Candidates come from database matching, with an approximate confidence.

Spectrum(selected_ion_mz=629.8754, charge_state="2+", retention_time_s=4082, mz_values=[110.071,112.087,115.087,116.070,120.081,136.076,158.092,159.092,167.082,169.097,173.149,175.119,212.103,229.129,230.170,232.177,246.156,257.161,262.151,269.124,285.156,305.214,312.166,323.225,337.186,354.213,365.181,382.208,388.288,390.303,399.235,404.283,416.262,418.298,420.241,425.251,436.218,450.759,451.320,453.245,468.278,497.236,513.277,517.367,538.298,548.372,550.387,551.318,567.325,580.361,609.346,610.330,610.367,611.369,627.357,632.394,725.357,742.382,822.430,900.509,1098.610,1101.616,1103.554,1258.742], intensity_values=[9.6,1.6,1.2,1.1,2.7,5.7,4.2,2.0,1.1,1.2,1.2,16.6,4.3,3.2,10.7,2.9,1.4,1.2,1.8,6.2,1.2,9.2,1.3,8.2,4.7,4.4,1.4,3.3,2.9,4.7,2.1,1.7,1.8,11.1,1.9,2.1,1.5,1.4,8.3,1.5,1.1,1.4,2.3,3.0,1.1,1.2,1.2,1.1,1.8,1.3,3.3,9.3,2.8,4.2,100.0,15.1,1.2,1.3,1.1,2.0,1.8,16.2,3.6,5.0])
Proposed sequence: [+304.2071]-IVDPNGLAR
ID confidence: very high
Molecular formula: C49[13C]7H96N14[15N]2O16; Share of listed intensity explained: 63%; From protein: Transcription factor ETV6 (Etv6, P97360); Protein positions: 366-374; Neutral mass: 1257.736 Da; Residues whose order the peaks leave open: P4-N5
Ions assigned: 175.119 is y1; 246.156 is y2; 416.262 is y4; 627.357 is y6; 742.382 is y7; 418.298 is b1; 517.367 is b2; 632.394 is b3; 900.509 is b6; 158.092 is y1-17; 229.129 is y2-17; 399.235 is y4-17; 513.277 is y5-17; 610.330 is y6-17; 725.357 is y7-17; 390.303 is a1; 1258.742 is parent; 212.103 is int(PN); 269.124 is int(PNG); 285.156 is int(NGL); 382.208 is int(PNGL); 453.245 is int(PNGLA); 112.087 is immonium R-17; 305.214 is cleaved tag

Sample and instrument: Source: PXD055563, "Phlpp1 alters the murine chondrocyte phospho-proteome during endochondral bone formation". Organism(s): Mus musculus. Sample conditions: material: chondrocytes; extract: total protein (unenriched); fraction: 06. Digestion enzyme: trypsin. What were the spectra measured on? Orbitrap Fusion Lumos.